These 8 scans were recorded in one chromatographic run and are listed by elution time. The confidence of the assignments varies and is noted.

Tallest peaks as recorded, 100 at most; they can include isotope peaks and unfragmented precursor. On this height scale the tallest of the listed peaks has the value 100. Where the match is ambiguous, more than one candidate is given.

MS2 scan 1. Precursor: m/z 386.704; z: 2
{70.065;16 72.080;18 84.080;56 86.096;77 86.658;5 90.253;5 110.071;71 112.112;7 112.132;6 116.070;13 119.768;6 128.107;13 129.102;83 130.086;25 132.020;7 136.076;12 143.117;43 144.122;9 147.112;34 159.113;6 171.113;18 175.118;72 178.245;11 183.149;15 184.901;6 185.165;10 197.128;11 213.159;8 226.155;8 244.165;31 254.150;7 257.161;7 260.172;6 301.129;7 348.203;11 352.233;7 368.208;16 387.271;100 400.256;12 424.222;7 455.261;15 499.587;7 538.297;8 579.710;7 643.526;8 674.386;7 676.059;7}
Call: GLM(+15.99)PNPK
Assignment confidence: 75%
Lower-ranked matches: something else [25%]
Peak annotations:
y1	147.11
y2	244.17
y4	455.26
b2	171.11
y1-H2O	129.10
y1-NH3	130.09
y2-H2O	226.16
y5-CH4SO	538.30
b3-CH4SO	254.15
a2	143.12
imm. P	70.07
imm. K-NH3	84.08
imm. L/I	86.10
a2 M+1	144.12

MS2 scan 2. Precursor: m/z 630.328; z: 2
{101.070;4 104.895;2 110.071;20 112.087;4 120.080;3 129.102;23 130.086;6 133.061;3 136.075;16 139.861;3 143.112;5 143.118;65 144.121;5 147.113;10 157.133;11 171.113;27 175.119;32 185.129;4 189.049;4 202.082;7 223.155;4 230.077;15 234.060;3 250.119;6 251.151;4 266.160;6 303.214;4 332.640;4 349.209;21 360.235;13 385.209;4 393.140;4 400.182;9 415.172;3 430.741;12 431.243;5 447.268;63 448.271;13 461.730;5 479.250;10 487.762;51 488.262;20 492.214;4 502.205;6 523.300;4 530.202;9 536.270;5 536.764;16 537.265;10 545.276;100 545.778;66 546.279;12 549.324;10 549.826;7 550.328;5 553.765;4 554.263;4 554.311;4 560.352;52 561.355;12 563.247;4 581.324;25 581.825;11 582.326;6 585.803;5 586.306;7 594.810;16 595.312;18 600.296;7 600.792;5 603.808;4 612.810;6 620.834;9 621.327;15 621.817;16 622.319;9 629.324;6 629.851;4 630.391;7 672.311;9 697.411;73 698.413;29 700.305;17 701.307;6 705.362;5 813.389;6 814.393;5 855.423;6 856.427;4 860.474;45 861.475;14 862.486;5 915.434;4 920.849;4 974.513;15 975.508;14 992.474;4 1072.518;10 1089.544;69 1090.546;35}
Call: no peptide assigned

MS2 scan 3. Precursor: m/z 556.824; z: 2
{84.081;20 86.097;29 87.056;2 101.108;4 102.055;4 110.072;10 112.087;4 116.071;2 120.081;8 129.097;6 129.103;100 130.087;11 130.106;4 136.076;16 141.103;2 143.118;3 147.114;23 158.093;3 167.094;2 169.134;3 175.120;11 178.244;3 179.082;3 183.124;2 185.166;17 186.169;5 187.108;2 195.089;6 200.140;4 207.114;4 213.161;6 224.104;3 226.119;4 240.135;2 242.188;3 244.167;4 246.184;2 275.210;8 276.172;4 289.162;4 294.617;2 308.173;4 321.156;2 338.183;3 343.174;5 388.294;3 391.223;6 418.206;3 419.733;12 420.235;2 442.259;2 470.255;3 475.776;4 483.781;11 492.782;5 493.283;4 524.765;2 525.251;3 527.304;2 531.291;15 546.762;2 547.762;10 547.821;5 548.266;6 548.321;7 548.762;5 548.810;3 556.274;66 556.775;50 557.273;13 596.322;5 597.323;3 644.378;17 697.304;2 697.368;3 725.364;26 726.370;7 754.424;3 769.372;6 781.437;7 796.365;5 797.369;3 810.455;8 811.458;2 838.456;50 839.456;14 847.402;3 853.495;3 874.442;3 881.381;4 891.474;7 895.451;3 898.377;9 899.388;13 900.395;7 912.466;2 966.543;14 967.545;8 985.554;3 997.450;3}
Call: unassigned

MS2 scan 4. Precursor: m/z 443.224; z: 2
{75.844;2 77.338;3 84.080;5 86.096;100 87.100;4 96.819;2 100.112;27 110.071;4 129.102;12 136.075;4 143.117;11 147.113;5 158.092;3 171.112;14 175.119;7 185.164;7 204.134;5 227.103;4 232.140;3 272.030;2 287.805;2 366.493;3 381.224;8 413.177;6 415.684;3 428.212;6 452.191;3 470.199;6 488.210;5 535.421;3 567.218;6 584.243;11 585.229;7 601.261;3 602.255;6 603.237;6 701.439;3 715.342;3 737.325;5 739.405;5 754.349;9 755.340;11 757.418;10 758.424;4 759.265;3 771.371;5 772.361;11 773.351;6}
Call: not identified

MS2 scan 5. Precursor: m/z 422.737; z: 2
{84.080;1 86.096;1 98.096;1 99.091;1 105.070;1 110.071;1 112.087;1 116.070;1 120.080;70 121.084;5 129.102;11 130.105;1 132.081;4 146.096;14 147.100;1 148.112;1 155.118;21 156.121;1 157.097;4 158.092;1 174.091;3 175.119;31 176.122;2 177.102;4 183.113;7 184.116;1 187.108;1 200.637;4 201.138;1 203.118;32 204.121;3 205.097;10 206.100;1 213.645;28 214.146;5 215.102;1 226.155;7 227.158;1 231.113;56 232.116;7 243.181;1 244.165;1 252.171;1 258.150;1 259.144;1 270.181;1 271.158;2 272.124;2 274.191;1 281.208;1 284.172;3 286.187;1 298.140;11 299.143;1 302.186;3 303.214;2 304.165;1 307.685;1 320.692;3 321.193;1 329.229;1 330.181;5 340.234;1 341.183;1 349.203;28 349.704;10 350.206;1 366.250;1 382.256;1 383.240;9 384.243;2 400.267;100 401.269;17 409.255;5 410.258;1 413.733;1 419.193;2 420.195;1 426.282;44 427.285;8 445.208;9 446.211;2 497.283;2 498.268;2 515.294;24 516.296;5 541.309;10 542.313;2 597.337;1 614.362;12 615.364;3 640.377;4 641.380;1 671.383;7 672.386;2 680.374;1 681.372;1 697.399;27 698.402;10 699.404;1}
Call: none found

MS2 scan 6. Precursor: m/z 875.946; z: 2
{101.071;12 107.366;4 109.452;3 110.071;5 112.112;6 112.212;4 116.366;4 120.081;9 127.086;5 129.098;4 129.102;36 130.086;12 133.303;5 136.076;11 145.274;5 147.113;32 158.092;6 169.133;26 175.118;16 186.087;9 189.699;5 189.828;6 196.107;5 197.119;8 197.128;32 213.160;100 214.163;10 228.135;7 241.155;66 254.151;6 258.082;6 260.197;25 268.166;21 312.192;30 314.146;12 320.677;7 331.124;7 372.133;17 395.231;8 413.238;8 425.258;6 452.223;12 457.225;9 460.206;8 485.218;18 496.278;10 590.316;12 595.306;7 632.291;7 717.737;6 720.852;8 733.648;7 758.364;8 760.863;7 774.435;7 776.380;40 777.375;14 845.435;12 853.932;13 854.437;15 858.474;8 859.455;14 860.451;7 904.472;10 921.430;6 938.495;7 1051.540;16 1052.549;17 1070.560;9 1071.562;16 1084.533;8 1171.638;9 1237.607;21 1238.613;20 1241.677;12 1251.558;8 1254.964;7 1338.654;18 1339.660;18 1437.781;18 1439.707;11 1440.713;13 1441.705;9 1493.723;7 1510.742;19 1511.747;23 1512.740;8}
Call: unidentified

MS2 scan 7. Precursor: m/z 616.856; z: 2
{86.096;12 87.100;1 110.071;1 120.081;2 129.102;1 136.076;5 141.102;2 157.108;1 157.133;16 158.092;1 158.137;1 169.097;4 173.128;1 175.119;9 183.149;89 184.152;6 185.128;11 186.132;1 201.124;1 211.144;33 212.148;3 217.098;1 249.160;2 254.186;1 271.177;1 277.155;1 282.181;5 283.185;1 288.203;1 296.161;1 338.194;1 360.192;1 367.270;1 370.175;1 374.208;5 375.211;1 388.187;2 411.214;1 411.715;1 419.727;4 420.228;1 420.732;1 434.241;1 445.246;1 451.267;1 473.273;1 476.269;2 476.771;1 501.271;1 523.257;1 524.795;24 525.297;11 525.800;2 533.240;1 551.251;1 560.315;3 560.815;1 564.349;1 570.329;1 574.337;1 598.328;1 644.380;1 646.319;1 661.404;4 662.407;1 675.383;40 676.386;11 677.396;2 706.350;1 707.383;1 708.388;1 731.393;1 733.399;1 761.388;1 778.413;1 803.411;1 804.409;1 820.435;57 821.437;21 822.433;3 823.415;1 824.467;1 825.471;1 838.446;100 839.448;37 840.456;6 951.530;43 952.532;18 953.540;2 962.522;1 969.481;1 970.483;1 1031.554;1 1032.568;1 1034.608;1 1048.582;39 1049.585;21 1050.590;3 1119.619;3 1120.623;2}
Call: unassigned

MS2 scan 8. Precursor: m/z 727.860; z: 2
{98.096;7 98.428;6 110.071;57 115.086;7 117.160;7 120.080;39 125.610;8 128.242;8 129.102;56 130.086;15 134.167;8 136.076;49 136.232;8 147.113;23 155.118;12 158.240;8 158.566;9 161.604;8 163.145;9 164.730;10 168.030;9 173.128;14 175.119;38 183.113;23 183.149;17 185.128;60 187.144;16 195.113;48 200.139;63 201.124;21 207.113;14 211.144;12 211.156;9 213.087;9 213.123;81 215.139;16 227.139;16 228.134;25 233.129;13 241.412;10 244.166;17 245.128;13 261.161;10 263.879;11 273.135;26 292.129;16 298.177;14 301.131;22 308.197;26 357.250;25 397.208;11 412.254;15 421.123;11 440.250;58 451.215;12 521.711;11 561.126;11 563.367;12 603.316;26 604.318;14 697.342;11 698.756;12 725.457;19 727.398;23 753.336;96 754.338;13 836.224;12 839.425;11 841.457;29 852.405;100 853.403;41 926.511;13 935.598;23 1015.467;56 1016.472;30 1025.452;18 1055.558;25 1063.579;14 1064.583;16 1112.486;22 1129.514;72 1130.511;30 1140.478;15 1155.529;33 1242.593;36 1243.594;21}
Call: none found

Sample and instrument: Source organism: Prevotella intermedia ATCC 25611 = DSM 20706. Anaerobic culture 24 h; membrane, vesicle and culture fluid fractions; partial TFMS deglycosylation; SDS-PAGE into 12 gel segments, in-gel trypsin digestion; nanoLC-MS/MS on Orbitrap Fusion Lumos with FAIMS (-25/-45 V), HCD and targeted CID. Sample conditions: strain: ATCC 25611; medium: brain-heart infusion and tryptic soy broth with hemin, vitamin K and cysteine; time: 24 h growth. Protease used: trypsin. The peptides were measured on Orbitrap Fusion Lumos.